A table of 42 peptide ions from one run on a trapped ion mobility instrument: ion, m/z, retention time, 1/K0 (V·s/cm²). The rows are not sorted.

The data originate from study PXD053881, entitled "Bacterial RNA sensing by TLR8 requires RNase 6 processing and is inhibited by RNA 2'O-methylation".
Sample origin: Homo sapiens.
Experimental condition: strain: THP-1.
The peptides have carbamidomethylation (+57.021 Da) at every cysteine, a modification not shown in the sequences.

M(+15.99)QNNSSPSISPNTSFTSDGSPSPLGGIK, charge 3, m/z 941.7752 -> 1/K0 1.009, RT 65.8 min
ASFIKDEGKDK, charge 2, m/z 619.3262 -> 1/K0 0.933, RT 6.8 min
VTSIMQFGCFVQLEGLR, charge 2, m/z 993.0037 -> 1/K0 1.190, RT 88.2 min
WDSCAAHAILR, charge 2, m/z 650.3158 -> 1/K0 0.993, RT 35.6 min
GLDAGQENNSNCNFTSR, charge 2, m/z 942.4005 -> 1/K0 1.089, RT 22.8 min
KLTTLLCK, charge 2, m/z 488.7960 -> 1/K0 0.825, RT 20.0 min
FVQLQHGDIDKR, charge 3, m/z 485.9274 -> 1/K0 0.774, RT 16.8 min
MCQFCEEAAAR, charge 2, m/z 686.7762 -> 1/K0 0.964, RT 23.4 min
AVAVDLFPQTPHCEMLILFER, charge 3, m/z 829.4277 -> 1/K0 0.962, RT 87.5 min
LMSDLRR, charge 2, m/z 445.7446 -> 1/K0 0.787, RT 10.3 min
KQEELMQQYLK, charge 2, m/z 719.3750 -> 1/K0 1.005, RT 36.1 min
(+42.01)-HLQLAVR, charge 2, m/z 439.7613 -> 1/K0 0.790, RT 31.3 min
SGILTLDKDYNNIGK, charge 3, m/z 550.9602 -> 1/K0 0.810, RT 51.5 min
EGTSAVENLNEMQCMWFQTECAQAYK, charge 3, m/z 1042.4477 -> 1/K0 1.112, RT 84.5 min
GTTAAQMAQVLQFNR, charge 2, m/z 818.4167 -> 1/K0 1.051, RT 67.1 min
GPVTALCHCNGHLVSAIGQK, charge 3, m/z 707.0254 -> 1/K0 0.902, RT 36.9 min
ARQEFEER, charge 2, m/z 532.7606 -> 1/K0 0.868, RT 6.4 min
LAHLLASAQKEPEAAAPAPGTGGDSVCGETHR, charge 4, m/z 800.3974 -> 1/K0 1.090, RT 34.2 min
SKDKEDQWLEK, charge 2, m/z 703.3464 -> 1/K0 0.975, RT 11.0 min
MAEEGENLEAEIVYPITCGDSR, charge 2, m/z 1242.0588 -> 1/K0 1.281, RT 77.2 min
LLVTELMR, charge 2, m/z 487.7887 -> 1/K0 0.843, RT 64.6 min
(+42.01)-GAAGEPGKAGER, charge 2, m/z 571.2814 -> 1/K0 0.866, RT 7.4 min
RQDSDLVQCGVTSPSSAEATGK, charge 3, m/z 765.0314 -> 1/K0 0.886, RT 28.1 min
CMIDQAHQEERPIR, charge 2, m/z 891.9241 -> 1/K0 1.094, RT 17.5 min
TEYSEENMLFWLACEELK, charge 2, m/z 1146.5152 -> 1/K0 1.226, RT 91.2 min
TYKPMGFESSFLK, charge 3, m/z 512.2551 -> 1/K0 0.813, RT 57.5 min
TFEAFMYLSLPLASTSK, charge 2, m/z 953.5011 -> 1/K0 1.149, RT 90.3 min
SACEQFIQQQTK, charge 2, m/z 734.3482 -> 1/K0 0.978, RT 24.4 min
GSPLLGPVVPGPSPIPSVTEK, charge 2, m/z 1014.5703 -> 1/K0 1.163, RT 76.5 min
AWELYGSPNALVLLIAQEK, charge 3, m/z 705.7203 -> 1/K0 0.979, RT 91.7 min
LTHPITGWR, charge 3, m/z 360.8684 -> 1/K0 0.696, RT 21.6 min
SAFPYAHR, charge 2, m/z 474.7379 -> 1/K0 0.814, RT 13.4 min
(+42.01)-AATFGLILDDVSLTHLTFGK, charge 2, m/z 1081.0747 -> 1/K0 1.330, RT 92.0 min
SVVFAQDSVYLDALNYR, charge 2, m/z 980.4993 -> 1/K0 1.172, RT 81.7 min
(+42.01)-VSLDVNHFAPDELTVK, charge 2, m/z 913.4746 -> 1/K0 1.149, RT 74.0 min
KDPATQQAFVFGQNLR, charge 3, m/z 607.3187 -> 1/K0 0.849, RT 52.0 min
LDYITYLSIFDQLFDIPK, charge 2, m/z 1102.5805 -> 1/K0 1.240, RT 95.3 min
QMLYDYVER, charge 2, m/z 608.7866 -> 1/K0 0.944, RT 48.5 min
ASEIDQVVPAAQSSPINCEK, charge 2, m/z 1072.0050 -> 1/K0 1.169, RT 53.4 min
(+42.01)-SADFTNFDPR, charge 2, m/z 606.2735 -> 1/K0 0.910, RT 53.8 min
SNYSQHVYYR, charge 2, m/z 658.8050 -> 1/K0 0.950, RT 11.8 min
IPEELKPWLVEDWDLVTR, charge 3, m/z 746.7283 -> 1/K0 0.925, RT 87.4 min